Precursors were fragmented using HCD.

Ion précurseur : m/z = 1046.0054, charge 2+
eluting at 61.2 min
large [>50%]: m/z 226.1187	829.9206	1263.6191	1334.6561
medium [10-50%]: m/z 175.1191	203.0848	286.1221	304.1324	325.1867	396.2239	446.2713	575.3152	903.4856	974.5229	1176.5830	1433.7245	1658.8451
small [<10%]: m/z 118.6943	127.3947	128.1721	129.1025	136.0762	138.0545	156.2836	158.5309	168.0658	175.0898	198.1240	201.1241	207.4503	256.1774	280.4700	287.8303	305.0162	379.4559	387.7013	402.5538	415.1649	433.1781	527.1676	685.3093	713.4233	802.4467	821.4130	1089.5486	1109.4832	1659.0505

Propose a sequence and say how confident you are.
AMTEPQVASSDATNIEASIR (confidence 0.99)

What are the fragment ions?
* 1334.6561 = y13
* 1263.6191 = y12
* 829.9206 = y16^2+
* 226.1187 = PQ internal
* 1658.8451 = y16
* 325.1867 = PQV internal
* 1176.5830 = y11
* 396.2239 = PQVA internal
* 203.0848 = b2
* 1433.7245 = y14
* 974.5229 = y9
* 175.1191 = y1
* 446.2713 = y4
* 286.1221 = b3-H2O
* 304.1324 = b3
* 903.4856 = y8
* 575.3152 = y5
* 415.1649 = b4-H2O
* 175.0898 = a2
* 1089.5486 = y10
* 802.4467 = y7
* 821.4130 = y16-NH3^2+
* 433.1781 = b4
* 201.1241 = SI internal
* 198.1240 = PQ-CO internal

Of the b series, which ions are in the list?
b2, b3 and b4.

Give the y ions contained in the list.
y1, y4, y5, y7, y8, y9, y10, y11, y12, y13, y14 and y16.

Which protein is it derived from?
Acyl-CoA dehydrogenase family member 10 (ACAD10, Q6JQN1), residues 793 to 812.

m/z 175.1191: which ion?
m/z 175.1191: y1, the last residue (R), charge 1+.